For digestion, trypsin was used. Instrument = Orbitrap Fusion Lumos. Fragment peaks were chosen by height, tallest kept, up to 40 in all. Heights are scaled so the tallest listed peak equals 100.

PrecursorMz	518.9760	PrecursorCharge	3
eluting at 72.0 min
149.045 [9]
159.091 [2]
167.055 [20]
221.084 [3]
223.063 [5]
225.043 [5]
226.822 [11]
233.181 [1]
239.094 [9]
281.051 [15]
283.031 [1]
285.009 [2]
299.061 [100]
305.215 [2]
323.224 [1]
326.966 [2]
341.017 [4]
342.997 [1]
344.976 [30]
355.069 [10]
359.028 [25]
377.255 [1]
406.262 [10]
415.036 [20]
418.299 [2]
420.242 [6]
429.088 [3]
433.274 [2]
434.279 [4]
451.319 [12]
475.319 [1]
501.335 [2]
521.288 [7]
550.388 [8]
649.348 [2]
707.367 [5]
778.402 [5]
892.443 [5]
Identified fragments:
451.319  y1 +K[+304.2071]
550.388  y2 +V
521.288  b2 +[+304.2071]-SE
707.367  b3 +W
778.402  b4 +A
892.443  b5 +N
159.091  imm. W
305.215  tag ion
Sequences that fit:
  [+304.2071]-SEWANLVK[+304.2071] (confidence 90%)
Formula: C59[13C]14H117N13[15N]4O19; Precursor mass error: -0.1 ppm; Bond coverage: 6 of 7; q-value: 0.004; Observed mass: 1553.906 Da; Residues whose order the peaks leave open: S1-E2